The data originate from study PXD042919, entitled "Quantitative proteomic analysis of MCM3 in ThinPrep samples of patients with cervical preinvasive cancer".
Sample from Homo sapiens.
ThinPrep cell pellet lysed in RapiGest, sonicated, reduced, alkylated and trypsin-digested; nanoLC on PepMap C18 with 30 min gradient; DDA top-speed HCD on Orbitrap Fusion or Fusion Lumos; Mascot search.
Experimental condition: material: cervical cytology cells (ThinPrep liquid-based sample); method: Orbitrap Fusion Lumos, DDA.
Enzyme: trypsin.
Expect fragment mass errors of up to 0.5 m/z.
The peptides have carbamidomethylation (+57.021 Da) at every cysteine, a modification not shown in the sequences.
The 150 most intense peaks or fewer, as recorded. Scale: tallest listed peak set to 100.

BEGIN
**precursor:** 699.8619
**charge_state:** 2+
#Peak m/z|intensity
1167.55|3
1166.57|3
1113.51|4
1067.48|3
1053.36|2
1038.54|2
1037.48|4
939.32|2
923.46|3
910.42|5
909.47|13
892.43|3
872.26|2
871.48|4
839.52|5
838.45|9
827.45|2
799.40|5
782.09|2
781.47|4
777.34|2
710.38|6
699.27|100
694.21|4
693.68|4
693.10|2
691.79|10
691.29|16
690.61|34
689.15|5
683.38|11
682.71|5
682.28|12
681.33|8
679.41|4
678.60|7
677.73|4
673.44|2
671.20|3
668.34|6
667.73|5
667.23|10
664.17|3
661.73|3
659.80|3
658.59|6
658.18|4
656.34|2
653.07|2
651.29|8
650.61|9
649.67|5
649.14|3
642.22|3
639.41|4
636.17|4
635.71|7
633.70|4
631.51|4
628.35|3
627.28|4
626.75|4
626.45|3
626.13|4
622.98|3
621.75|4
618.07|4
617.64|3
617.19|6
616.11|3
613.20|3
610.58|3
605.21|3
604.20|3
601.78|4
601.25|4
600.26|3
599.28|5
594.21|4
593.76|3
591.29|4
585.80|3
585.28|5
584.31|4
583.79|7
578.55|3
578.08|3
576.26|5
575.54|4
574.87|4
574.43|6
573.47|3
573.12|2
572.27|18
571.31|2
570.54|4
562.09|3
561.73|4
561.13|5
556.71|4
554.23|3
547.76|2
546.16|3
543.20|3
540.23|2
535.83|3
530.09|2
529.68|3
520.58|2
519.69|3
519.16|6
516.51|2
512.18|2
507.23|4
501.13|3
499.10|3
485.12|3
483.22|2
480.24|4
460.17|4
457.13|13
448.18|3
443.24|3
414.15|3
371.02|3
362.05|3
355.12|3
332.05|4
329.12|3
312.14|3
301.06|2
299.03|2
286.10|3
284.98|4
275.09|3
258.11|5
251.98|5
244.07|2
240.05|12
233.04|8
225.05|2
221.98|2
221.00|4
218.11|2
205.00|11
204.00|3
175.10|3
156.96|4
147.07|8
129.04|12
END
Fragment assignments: 147.07 [y1]; 218.11 [y2]; 275.09 [y3]; 332.05 [y4]; 460.17 [y5]; 710.38 [y7]; 781.47 [y8]; 838.45 [y9]; 909.47 [y10]; 1037.48 [y11]; 1166.57 [y12]; 233.04 [b2]; 362.05 [b3]; 561.13 [b5]; 939.32 [b9]; 1067.48 [b10]; 129.04 [y1-H2O]; 443.24 [y5-NH3]; 892.43 [y10-NH3]; 543.20 [b5-H2O]; 601.25 [b6-NH3]; 671.20 [b7-H2O]; 205.00 [a2]; 690.61 [parent-H2O++]; 839.52 [y9 M+1]; 910.42 [y10 M+1]; 1038.54 [y11 M+1]
Assignment: TMEKAGAHLQGGAK (99%)
Modifications: none
Molecular formula: C58H99N19O19S
Intensity explained: 21%
Bonds covered: 11 of 13
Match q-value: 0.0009
Species: Homo sapiens
Specificity: one end was not made by the enzyme